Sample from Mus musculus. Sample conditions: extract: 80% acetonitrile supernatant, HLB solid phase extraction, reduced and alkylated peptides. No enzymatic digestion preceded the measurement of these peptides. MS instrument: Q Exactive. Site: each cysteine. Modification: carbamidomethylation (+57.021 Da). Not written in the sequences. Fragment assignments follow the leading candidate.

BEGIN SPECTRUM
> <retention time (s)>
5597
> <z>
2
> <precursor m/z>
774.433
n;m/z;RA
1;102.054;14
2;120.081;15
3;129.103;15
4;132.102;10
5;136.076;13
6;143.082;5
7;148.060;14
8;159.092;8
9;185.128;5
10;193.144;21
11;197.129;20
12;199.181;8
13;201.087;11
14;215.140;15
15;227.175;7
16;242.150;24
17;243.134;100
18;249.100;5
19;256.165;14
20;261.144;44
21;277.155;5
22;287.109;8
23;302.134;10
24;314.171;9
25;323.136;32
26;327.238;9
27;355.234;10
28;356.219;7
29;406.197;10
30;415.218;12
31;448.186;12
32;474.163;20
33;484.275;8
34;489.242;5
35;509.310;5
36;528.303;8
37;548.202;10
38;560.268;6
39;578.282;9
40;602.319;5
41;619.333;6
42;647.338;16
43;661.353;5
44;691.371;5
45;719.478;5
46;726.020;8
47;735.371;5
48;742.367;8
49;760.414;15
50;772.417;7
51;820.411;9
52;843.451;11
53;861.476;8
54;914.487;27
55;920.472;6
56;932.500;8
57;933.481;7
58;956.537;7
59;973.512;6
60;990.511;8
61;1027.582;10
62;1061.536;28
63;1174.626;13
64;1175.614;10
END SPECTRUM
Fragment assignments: 132.102 y1+, 261.144 y2+, 143.082 b2+, 242.150 b3+, 355.234 b4+, 484.275 b5+, 647.338 b6+, 760.414 b7+, 861.476 b8+, 932.500 b9+, 1061.536 b10+, 1174.626 b11+, 243.134 y2-H2O+, 356.219 y3-H2O+, 1175.614 y10-H2O+, 843.451 b8-H2O+, 914.487 b9-H2O+, 327.238 a4+, 197.129 int. LT-H2O, 199.181 int. IL-CO, 201.087 int. AE, 215.140 int. LT, 227.175 int. IL, 277.155 int. YL, 302.134 int. TAE, 314.171 int. AEI, 406.197 int. LEY, 415.218 int. LTAE, 102.054 E immonium, 136.076 Y immonium
Top hit: AAVLEYLTAEILEL
Match probability: 0.99
Modified residues: none
Theoretical neutral mass: 1546.8494 Da
Explained intensity: 60%
Bonds covered: 12 of 13
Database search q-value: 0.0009